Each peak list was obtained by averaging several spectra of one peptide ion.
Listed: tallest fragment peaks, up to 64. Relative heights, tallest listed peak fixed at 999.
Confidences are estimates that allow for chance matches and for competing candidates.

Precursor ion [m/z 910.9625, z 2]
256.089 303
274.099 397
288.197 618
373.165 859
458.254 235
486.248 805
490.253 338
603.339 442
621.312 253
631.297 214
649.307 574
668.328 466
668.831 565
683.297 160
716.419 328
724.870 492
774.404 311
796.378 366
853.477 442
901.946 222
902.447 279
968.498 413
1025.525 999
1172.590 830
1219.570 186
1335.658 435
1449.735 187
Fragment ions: {"b3-H2O": 256.089, "b3": 274.099, "y2": 288.197, "b4": 373.165, "a5": 458.254, "b5": 486.248, "y4": 490.253, "y5": 603.339, "a6": 621.312, "b6-H2O": 631.297, "b6": 649.307, "y11^2": 668.328, "y11^2+i": 668.831, "y6": 716.419, "y12^2": 724.870, "y13^2": 774.404, "b7": 796.378, "y7": 853.477, "prec-H2O^2": 901.946, "prec-NH3^2": 902.447, "y8": 968.498, "y9": 1025.525, "y10": 1172.590, "y11": 1335.658}
Leading candidate: GSEVIYFGDHLLSDLR (99%)
Modifications: none
Share of listed intensity explained: 95%
Bond coverage: 11 of 15

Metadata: Sample: Zea mays. The experiment used CID for fragmentation.